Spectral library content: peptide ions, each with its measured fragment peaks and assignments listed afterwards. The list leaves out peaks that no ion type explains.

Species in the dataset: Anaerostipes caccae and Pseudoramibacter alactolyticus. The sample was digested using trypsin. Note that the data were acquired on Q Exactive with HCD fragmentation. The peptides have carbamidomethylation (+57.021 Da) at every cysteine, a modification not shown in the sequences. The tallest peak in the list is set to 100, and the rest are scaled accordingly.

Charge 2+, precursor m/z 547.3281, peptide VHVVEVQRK
84.081 7 [K-NH3 immonium]
110.071 23 [H immonium]
129.102 9 [y1-H2O]
147.113 3 [y1]
209.140 30 [a2]
237.134 100 [b2]
318.190 2 [b3-H2O]
336.202 34 [b3]
431.272 3 [y3]
435.267 2 [b4]
497.792 24 [y8²⁺]
513.311 3 [y4-NH3]
530.337 7 [y4]
564.307 2 [b5]
659.385 14 [y5]
758.451 58 [y6]
840.496 4 [y7-NH3]
857.518 79 [y7]
Chance of being right: 99%

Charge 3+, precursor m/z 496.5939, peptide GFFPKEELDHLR
110.071 7 [H immonium]
120.081 100 [F immonium]
175.118 7 [y1]
177.102 36 [a2]
205.097 13 [b2]
226.154 11 [int(PK)]
355.196 5 [int(PKE)]
425.262 16 [y3]
456.235 4 [y7²⁺]
520.278 8 [y8²⁺]
540.284 7 [y4]
568.805 19 [y9²⁺]
642.331 5 [y10²⁺]
653.368 8 [y5]
782.405 12 [y6]
894.439 4 [y7-NH3]
911.456 22 [y7]
1039.538 8 [y8]
Chance of being right: 99%